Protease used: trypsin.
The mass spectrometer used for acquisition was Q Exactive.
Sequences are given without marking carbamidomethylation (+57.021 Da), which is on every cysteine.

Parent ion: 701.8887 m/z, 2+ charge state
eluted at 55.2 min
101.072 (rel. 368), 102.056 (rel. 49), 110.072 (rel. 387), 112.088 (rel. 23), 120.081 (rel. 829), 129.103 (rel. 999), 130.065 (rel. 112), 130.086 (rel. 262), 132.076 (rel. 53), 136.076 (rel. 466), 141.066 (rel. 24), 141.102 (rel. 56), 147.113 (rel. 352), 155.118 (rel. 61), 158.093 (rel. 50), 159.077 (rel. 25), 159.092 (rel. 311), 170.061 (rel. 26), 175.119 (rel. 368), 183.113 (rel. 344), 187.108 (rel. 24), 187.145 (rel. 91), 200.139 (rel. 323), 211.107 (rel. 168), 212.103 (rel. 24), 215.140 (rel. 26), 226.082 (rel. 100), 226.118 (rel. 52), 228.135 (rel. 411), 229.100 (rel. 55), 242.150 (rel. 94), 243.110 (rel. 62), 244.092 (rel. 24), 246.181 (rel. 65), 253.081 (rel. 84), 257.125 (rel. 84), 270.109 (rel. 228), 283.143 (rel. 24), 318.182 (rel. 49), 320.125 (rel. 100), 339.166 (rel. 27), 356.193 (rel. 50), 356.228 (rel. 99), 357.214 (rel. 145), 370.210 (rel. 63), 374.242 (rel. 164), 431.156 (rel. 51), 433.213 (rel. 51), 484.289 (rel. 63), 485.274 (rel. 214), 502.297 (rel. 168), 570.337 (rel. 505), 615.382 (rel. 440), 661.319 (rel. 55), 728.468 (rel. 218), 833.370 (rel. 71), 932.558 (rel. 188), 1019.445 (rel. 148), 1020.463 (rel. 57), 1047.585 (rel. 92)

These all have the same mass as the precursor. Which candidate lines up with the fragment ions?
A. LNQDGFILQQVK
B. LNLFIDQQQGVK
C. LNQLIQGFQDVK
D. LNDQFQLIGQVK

Which one? A, LNQDGFILQQVK. Matched b and y ions stand at 10 for A, 3 for B, 5 for C and 5 for D.

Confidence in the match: high
Explained peaks:
  101.072 immonium Q
  120.081 immonium F
  129.103 y1-18
  130.086 y1-17
  147.113 y1
  200.139 a2
  211.107 b2-17
  228.135 b2
  242.150 LQ internal
  243.110 NQ internal
  244.092 QD internal
  246.181 y2
  257.125 QQ internal
  318.182 GFI internal
  320.125 DGF internal
  339.166 b3-17
  356.193 b3
  356.228 y6-17^2
  357.214 y3-17
  370.210 LQQ internal
  374.242 y3
  484.289 y4-18
  485.274 y4-17
  502.297 y4
  615.382 y5
  728.468 y6
  932.558 y8
  1047.585 y9